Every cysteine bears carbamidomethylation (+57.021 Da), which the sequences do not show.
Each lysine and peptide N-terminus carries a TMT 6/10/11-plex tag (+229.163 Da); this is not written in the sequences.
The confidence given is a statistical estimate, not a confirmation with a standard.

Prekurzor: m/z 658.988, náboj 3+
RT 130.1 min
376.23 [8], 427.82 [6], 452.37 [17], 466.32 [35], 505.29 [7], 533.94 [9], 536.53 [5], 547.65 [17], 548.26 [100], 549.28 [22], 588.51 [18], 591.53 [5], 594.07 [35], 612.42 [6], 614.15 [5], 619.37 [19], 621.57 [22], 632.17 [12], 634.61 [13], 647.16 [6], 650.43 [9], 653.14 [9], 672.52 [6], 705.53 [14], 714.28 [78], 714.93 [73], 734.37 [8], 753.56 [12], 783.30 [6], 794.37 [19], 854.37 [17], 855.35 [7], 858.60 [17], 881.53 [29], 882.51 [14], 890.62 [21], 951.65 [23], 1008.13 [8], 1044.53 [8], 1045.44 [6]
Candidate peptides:
1. YATNDHYFADPYLR (confidence 90%)
Modified residues: only the fixed ones
Chemical formula: C89[13C]4H128N21[15N]O26
Theoretical neutral mass: 1973.9475 Da
Share of listed intensity explained: 52%
Backbone bonds with an ion: 5 of 13
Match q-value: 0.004
Organism: Rattus norvegicus
Neutral mass: 1973.942 Da
Peptide ends: one end was not made by the enzyme
Order not shown by the fragments: Y1-D5, A9-D10, P11-R14
Matched peaks: b6++ = 466.32 | b7++ = 547.65 | y4 = 548.26 | y4 isotope = 549.28 | y9++ = 591.53 | b8-H2O++ = 612.42 | b8++ = 621.57 | p-H2O+++ = 653.14 | b10-H2O++ or y11++ = 705.53 | b10++ = 714.28 | y6 = 734.37 | b5 = 794.37 | y7 = 881.53 | y7 isotope = 882.51 | y8 = 1044.53 | y8 isotope = 1045.44

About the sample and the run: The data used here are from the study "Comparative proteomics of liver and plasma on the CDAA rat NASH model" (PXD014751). The sample is from Rattus norvegicus. Experimental condition: strain: Han Wistar (RjHan:WI); time: 12 weeks on diet; diet: CDAA and CSAA animals mixed in one TMT plex. Digestion protease: trypsin. Acquired on Orbitrap Fusion Lumos with CID. Low-resolution MS/MS; allow 0.5 m/z on fragment masses.